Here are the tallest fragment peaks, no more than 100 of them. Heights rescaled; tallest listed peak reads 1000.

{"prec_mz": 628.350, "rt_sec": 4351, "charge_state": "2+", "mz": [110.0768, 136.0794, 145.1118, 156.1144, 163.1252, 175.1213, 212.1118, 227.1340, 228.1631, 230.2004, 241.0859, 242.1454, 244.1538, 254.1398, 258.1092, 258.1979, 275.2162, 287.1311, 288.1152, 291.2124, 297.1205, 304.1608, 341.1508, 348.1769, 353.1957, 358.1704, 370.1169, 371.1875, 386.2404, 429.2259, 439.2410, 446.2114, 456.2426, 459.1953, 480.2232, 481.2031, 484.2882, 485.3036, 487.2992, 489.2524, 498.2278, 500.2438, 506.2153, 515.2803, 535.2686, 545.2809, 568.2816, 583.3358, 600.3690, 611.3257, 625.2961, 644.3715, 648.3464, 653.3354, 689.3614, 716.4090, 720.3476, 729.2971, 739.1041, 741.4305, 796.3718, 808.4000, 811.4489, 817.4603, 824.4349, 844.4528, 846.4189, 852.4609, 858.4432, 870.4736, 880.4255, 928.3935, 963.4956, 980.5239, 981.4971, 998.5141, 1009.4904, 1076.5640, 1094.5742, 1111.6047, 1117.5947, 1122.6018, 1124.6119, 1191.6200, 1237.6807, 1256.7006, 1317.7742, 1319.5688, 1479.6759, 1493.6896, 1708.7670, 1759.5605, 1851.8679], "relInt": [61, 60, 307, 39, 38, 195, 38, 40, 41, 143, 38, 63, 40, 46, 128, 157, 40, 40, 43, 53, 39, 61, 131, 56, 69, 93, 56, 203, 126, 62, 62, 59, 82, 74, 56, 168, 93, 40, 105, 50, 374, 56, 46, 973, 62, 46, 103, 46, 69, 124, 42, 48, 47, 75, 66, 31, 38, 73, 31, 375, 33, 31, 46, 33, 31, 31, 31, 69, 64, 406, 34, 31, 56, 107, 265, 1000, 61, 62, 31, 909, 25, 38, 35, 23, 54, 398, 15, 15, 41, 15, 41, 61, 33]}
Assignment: [+144.1021]-IQEIIPNER - 0.90
Modified residues: an iTRAQ 4-plex tag on the N-terminus | Theoretical neutral mass: 1254.7054 Da | Intensity explained: 38% | Bond coverage: 5 of 8 | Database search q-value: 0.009 | Protein match: Uncharacterized protein (DN052_02170, A0A2W1KU75) | Precursor neutral mass: 1254.685 Da
Peak annotations: y1 = 175.1213; y2 = 304.1608; y6 = 741.4305; y7 = 870.4736; y8 = 998.5141; b1 = 258.1979; y2-NH3 = 287.1311; y4-NH3 = 498.2278; y5-NH3 = 611.3257; y7-H2O = 852.4609; y8-H2O = 980.5239; y8-NH3 = 981.4971; a1 = 230.2004; a3 = 487.2992; PNE internal = 341.1508; tag ion = 145.1118

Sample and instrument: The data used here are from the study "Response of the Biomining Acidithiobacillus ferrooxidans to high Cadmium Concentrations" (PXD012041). Species: Acidithiobacillus ferrooxidans ATCC 53993. Sample conditions: strain: ATCC 53993; material: cells; itraq mix: control (114), adapted to 100 mM CdSO4 (115), 60 min shock in 75 mM CdSO4 (116). Proteolysis was carried out with trypsin. MS used: TripleTOF 5600.